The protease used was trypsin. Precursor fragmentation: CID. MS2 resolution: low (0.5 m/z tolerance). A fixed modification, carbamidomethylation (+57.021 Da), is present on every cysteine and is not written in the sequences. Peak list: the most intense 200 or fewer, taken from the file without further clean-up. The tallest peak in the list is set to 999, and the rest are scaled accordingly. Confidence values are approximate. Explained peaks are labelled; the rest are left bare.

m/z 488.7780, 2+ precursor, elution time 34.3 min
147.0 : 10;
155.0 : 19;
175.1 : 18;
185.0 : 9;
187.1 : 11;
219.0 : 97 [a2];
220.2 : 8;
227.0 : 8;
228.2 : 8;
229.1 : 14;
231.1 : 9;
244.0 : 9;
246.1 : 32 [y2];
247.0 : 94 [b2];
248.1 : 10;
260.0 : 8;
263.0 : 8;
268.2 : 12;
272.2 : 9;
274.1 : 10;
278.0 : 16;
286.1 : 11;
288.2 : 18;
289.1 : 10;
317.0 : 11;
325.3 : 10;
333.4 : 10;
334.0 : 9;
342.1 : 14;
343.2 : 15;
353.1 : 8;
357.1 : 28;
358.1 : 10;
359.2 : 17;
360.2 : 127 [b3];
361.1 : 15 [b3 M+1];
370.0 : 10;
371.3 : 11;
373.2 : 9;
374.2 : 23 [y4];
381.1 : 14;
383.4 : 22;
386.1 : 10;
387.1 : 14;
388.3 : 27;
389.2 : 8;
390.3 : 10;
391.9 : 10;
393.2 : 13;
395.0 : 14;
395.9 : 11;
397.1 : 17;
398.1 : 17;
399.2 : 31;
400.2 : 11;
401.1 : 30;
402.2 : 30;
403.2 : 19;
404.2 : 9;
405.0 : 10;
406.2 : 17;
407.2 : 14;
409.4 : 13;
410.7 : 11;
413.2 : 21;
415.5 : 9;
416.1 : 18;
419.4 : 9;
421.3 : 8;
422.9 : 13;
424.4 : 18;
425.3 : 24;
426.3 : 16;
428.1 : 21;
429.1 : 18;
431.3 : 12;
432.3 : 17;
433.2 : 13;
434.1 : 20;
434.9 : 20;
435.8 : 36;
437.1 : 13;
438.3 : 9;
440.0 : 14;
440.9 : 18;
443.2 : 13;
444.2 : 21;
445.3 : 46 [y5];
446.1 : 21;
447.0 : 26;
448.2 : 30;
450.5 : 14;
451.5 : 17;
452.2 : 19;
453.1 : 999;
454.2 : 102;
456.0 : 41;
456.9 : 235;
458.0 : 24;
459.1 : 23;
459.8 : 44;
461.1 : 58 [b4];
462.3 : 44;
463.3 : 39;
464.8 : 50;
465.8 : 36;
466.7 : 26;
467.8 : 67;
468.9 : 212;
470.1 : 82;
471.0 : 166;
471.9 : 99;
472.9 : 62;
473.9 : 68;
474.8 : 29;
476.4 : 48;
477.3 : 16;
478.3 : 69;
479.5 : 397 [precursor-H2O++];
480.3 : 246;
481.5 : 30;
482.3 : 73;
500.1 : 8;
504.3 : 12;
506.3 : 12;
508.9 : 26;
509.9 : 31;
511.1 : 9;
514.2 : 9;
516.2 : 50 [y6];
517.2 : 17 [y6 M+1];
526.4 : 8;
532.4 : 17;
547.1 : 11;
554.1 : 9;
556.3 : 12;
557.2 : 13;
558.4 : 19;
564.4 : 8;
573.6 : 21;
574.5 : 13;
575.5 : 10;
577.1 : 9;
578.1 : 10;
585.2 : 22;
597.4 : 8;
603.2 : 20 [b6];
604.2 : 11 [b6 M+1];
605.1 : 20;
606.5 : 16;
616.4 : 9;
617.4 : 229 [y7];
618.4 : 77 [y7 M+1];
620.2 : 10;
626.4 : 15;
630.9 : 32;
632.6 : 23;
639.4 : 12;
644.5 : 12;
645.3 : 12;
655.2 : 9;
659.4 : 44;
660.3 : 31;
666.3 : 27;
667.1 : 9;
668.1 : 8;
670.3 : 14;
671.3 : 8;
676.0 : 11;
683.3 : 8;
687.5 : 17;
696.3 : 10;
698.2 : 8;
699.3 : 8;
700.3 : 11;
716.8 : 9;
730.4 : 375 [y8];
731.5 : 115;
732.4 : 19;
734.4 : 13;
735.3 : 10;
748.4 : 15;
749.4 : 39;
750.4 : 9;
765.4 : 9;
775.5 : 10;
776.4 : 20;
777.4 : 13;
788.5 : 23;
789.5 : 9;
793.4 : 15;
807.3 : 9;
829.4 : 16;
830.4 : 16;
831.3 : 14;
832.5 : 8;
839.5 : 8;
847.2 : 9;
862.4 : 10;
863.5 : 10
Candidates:
  M[+15.9949]VITAAGAVK (very strong, 99%)
PTMs: oxidation on M1; Precursor error: -0.9 ppm; Share of listed intensity explained: 24%; Backbone bonds with an ion: 6 of 9; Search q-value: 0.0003